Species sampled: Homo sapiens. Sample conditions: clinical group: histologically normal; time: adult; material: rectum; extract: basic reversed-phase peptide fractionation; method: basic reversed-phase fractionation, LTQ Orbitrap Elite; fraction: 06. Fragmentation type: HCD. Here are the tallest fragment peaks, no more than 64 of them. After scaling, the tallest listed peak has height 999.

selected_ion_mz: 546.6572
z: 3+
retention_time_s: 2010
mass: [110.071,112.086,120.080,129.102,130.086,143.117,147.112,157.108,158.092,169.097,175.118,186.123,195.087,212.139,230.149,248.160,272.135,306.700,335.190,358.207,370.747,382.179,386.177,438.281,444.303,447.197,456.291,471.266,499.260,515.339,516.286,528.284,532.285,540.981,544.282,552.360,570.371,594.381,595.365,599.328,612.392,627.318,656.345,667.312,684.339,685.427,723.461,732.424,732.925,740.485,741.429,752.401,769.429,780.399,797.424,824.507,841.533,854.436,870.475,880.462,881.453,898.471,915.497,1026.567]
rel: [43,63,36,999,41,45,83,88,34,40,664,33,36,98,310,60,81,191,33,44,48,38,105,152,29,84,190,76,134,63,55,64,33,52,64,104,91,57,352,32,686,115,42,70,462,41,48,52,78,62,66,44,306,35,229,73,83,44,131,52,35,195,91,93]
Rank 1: RDNIQGITKPAIRR (firm)
Modified residues: none
Monoisotopic mass: 1636.9485 Da
Precursor mass error: +0.8 ppm
Explained intensity: 69%
Protein match: Histone H4 (H4C1, P62805)
Residues: 24-37
Protein's organism: Homo sapiens
Order taken from the database: I12-R13
Marked peaks: {"imm R-17": 112.086, "y(1)-18": 157.108, "y(1)-17": 158.092, "int(PA)": 169.097, "y(1)": 175.118, "int(TK-18)": 212.139, "int(TK)": 230.149, "b(2)": 272.135, "y(5)^2+": 306.700, "y(6)^2+": 370.747, "b(3)": 386.177, "int(PAIR)": 438.281, "y(3)": 444.303, "a(4)": 471.266, "b(4)": 499.260, "y(4)": 515.339, "precursor-17^3+": 540.981, "y(5)-17": 595.365, "a(5)": 599.328, "y(5)": 612.392, "b(5)": 627.318, "a(6)": 656.345, "b(6)-17": 667.312, "b(6)": 684.339, "y(6)-17": 723.461, "b(13)^2+": 732.424, "b(13)^2+ isotope": 732.925, "y(6)": 740.485, "y(13)^2+": 741.429, "a(7)": 769.429, "b(7)-17": 780.399, "b(7)": 797.424, "y(7)-17": 824.507, "y(7)": 841.533, "a(8)": 870.475, "b(8)-18": 880.462, "b(8)-17": 881.453, "b(8)": 898.471, "b(9)": 1026.567}